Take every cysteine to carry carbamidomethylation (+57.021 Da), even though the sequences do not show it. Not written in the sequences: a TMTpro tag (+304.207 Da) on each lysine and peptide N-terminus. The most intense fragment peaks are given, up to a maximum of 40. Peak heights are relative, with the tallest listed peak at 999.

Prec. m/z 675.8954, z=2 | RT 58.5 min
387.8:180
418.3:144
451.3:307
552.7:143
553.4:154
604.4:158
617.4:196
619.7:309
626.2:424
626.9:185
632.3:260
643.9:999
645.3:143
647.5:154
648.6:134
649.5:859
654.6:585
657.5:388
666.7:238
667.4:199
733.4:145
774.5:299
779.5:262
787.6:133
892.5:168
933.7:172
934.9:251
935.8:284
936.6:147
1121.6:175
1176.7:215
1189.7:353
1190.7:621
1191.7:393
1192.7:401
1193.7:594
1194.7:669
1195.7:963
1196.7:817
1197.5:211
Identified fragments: b_4 = 632.3, b_5 = 779.5, b_6 = 892.5, b_9 = 1176.7, a_4 = 604.4, prec-H2O++ = 666.7
Proposed peptides: {"GGVNFLNVAR": 0.90}
PTMs: only the fixed ones
Precursor mass error: +1.6 ppm
Explained intensity: 10%
From protein: Calcium-binding and coiled-coil domain-containing protein 1 (CALCOCO1, Q9P1Z2)
Residues: 13-22
Taxon: Homo sapiens

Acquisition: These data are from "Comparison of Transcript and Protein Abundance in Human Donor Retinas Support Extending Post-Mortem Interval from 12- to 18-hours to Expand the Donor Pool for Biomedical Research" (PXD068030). In terms of species, the sample is from Homo sapiens. The study tested whether extending the post-mortem interval from 12 to 18 hours changes transcript and protein abundance in human donor retinas. Paired eyes from 7 donors were used: the right eye retina was preserved at 12 hours and the left eye at 18 hours. Proteins were measured by TMTpro 16-plex quantitative proteomics, with all samples in one multiplex split into high-pH fractions. The protease here was trypsin. The instrument was Orbitrap Eclipse, and the fragmentation method was CID. Fragments were measured at unit resolution, so match them within 0.5 m/z.